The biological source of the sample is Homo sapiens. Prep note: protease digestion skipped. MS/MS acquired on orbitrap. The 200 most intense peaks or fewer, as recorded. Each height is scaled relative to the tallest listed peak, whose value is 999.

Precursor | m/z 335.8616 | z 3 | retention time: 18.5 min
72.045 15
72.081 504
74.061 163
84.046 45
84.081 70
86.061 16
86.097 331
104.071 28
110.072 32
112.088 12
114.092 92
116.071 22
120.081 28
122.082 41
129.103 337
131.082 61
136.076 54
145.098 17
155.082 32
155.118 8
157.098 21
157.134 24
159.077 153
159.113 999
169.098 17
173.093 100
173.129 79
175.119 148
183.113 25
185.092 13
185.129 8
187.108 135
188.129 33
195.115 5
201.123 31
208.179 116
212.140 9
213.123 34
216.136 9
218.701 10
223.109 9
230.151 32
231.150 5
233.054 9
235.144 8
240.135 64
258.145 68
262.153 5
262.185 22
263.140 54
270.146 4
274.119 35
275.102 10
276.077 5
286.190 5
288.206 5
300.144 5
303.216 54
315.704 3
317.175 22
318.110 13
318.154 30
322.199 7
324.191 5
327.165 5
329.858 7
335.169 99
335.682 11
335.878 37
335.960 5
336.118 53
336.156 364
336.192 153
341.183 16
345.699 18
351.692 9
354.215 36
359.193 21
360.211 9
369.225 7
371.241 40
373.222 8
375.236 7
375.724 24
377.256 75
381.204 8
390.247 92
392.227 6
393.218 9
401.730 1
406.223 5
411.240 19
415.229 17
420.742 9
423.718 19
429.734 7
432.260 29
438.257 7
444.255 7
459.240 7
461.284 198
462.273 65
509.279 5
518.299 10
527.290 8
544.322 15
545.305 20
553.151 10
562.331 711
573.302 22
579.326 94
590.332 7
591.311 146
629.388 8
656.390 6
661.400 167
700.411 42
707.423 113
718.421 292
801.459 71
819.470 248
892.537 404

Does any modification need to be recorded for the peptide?
No, there is none to report.

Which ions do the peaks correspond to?
72.08 imm V, 74.06 imm T, 84.08 imm K-NH3, 112.09 imm R-NH3, 129.10 int. GV-CO, 131.08 int. TG-CO, 145.10 int. TA-CO, 155.08 int. TA-H2O, 157.10 int. GV, 159.08 int. TG, 159.11 a2, 169.10 b2-H2O, 173.09 int. TA, 173.13 int. VT-CO, 175.12 y1, 183.11 int. VT-H2O, 187.11 b2, 201.12 int. VT, 216.14 int. SK, 240.14 int. VTG-H2O, 258.15 int. VTG, 270.15 b3-H2O, 286.19 y2-NH3, 303.22 y2, 322.20 y6-H2O++, 327.17 b4-H2O, 329.86 parent-H2O+++, 359.19 int. TGVT, 373.22 y3-NH3, 390.25 y3, 401.73 y8-NH3++, 461.28 y4, 544.32 y5-H2O, 545.31 y5-NH3, 562.33 y5, 661.40 y6, 700.41 y7-H2O, 718.42 y7, 801.46 y8-H2O, 819.47 y8

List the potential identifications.
SVTGVTASKR
ID confidence: 99%

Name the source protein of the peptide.
Chromodomain Y-like protein (CDYL, Q9Y232), residues 304 to 313.

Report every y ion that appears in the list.
y1, y2, y3, y4, y5, y6, y7 and y8.

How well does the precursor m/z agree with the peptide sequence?
Theoretical m/z 335.8611; mass error +1.5 ppm.

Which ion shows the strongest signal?
The ion at m/z 159.113 is a2, corresponding to the first 2 residues (SV), charge 1+, minus CO.